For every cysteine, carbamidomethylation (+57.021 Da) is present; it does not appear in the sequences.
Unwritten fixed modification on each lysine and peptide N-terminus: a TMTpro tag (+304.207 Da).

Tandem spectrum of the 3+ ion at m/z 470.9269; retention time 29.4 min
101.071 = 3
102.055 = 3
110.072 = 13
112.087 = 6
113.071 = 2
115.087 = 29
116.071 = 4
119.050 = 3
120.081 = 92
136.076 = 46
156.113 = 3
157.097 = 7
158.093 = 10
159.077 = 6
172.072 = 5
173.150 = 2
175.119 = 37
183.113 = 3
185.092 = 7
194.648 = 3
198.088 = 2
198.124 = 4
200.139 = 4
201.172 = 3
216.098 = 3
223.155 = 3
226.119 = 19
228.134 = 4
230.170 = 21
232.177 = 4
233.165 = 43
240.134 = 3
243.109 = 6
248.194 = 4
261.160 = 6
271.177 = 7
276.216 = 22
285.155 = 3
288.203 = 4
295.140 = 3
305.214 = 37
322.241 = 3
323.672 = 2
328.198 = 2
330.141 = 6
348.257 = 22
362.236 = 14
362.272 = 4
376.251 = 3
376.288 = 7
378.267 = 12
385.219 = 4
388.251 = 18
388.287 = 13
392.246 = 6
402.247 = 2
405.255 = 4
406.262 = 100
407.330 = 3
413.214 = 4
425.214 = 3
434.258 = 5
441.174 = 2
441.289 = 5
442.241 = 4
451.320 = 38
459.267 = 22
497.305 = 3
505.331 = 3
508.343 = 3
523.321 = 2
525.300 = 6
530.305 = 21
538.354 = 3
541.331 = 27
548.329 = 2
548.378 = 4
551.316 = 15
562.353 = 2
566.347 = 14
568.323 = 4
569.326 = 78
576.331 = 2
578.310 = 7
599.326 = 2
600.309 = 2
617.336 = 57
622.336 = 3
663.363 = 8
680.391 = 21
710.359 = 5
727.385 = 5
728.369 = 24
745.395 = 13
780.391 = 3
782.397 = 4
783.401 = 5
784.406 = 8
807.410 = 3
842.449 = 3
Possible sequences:
#1 TYPQSAGNIR, probability 0.99
Elemental formula: C55[13C]7H100N16[15N]2O19 | Calculated monoisotopic mass: 1409.7588 Da | Precursor mass error: +0.1 ppm | Matched intensity: 52% | Bond coverage: 9 of 9 | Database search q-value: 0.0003 | Neutral mass: 1409.759 Da | Stretches of unproven order: none
Fragment matches:
175.119 → y1
288.203 → y2
402.247 → y3
459.267 → y4
530.305 → y5
617.336 → y6
745.395 → y7
842.449 → y8
406.262 → b1
569.326 → b2
158.093 → y1-NH3
271.177 → y2-NH3
385.219 → y3-NH3
442.241 → y4-NH3
599.326 → y6-H2O
600.309 → y6-NH3
727.385 → y7-H2O
728.369 → y7-NH3
413.214 → y8-NH3++
551.316 → b2-H2O
378.267 → a1
541.331 → a2
159.077 → int(SA)
172.072 → int(GN)
198.088 → int(QS-H2O)
198.124 → int(PQ-CO)
200.139 → int(NI-CO)
216.098 → int(QS)
226.119 → int(PQ)
228.134 → int(NI)
243.109 → int(AGN)
285.155 → int(GNI)
330.141 → int(SAGN)
101.071 → immonium Q
112.087 → immonium R-NH3
136.076 → immonium Y
305.214 → tag ion

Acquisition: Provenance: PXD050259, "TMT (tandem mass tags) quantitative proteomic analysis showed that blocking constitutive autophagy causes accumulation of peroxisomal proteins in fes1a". Sample organism: Arabidopsis thaliana. Sample conditions: material: seedlings; medium: MS solid medium. The protease used was trypsin. Which instrument and fragmentation? Q Exactive HF and HCD.